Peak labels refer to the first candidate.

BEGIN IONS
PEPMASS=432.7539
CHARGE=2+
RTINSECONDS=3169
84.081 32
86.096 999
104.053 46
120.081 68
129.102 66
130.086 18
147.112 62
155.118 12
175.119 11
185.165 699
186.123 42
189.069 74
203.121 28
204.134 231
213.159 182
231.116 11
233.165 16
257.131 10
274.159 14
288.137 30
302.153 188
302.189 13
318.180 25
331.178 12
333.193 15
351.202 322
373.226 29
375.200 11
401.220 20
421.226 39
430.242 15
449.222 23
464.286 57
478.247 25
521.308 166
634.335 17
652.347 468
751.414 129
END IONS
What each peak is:
| m/z | ion |
|---|---|
| 147.112 | y1 |
| 204.134 | y2 |
| 351.202 | y3 |
| 464.286 | y4 |
| 521.308 | y5 |
| 652.347 | y6 |
| 751.414 | y7 |
| 213.159 | b2 |
| 401.220 | b4 |
| 129.102 | y1-H2O |
| 130.086 | y1-NH3 |
| 186.123 | y2-H2O |
| 333.193 | y3-H2O |
| 185.165 | a2 |
| 373.226 | a4 |
| 189.069 | internal MG |
| 203.121 | internal VM-CO |
| 231.116 | internal VM |
| 288.137 | internal VMG |
| 302.153 | internal MGL |
| 318.180 | internal GLF |
| 375.200 | internal GLFG |
| 449.222 | internal MGLF |
| 84.081 | imm. K-NH3 |
| 86.096 | imm. L/I |
| 104.053 | imm. M |
| 120.081 | imm. F |
Putative peptide: IVMGLFGK 99%
Modified residues: none; Formula: C41H69N9O9S; Theoretical neutral mass: 863.4939 Da; Precursor mass error: -0.7 ppm; Explained intensity: 96%; Bond coverage: 7 of 7; Precursor neutral mass: 863.493 Da; Order not shown by the fragments: none

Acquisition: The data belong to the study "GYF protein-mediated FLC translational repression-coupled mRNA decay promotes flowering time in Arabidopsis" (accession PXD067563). The sample under study is from Arabidopsis thaliana. The sample: material: seedlings; time: 1 week old; genotype: wild type; treatment: GFP-Trap pull-down; extract: GFP-Trap immunoprecipitate, on-bead digest. The sample was digested using trypsin. Instrument: Orbitrap Eclipse, HCD.